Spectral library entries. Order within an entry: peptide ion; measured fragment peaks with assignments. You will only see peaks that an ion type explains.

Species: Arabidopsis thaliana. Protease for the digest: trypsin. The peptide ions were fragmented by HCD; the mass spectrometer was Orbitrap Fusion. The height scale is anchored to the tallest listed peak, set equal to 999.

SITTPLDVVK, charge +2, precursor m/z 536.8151
86.097 177 imm. L/I
129.103 27 y1-H2O
130.087 47 y1-NH3
147.115 59 y1
173.131 999 a2
175.110 58 int TT-CO
185.094 52 int TT-H2O
201.126 220 b2
203.105 46 int TT
246.184 51 y2
284.164 44 b3-H2O
302.174 35 b3
326.176 128 int PLD
335.716 124 y6^2
345.254 39 y3
385.213 28 b4-H2O
425.246 97 int PLDV
460.285 53 y4
524.315 56 int PLDVV
527.816 29 parent-H2O^2
670.424 450 y6
771.474 125 y7
872.523 428 y8
Certainty: near certain, 99%

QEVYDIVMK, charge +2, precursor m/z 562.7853
84.045 180 imm. E-H2O
84.082 150 imm. K-NH3
86.097 394 imm. L/I
101.072 129 a1
102.056 59 imm. E
104.054 131 imm. M
129.104 249 y1-H2O
130.088 130 y1-NH3
136.077 564 imm. Y
147.115 461 y1
201.125 42 int EV-CO
229.121 56 int EV
230.116 175 a2
240.102 271 b2-H2O
241.086 161 b2-NH3
258.112 160 b2
260.144 66 y2-H2O
278.158 598 y2
279.100 69 int YD
328.192 124 int DIV
339.171 125 b3-H2O
340.156 132 b3-NH3
377.228 285 y3
378.173 191 int VYD
392.189 171 int EVY
434.241 42 y7^2
490.313 345 y4
491.260 150 int VYDI
502.237 58 b4-H2O
553.790 975 parent-H2O^2
605.343 584 y5
617.267 463 b5-H2O
618.255 126 b5-NH3
730.353 343 b6-H2O
731.330 46 b6-NH3
768.409 999 y6
829.425 351 b7-H2O
867.479 464 y7
960.463 57 b8-H2O
Certainty: near certain, 99%

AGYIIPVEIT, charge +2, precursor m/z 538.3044
84.044 39 imm. E-H2O
86.096 815 imm. L/I
102.055 151 y1-H2O
120.065 450 y1
136.076 594 imm. Y
169.133 249 int PV-CO
197.128 403 int PV
211.144 30 int IP
215.139 131 y2-H2O
225.123 38 int EI-H2O
227.175 26 int II
229.118 42 int VE
233.149 138 y2
243.134 90 int EI
249.159 88 int YI-CO
277.154 33 int YI
292.129 764 b3
310.213 40 int IPV
326.171 999 int PVE
334.176 93 int GYI
342.201 21 int VEI
344.181 32 y3-H2O
362.192 48 y3
377.218 505 a4
405.212 568 b4
439.253 443 int IPVE
447.258 44 int GYII
490.300 126 a5
518.295 168 b5
540.301 45 y5-H2O
558.311 331 y5
615.342 42 b6
671.392 45 y6
686.418 20 a7
714.411 63 b7
843.456 93 b8
Certainty: near certain, 99%

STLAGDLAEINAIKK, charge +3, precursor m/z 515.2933
129.102 323 y1-H2O
157.133 221 int LA-CO
161.092 653 a2
185.129 451 int LA
189.087 619 b2
228.135 242 int IN
244.093 607 int AGD
275.208 433 y2
284.160 374 b3-H2O
357.178 620 int EIN
428.212 559 int AEIN
500.313 385 y9^2
573.371 520 y5
586.336 614 y11^2
621.857 671 y12^2
678.397 559 y13^2
686.457 503 y6
815.507 827 y7
886.536 999 y8
999.609 340 y9
Certainty: near certain, 99%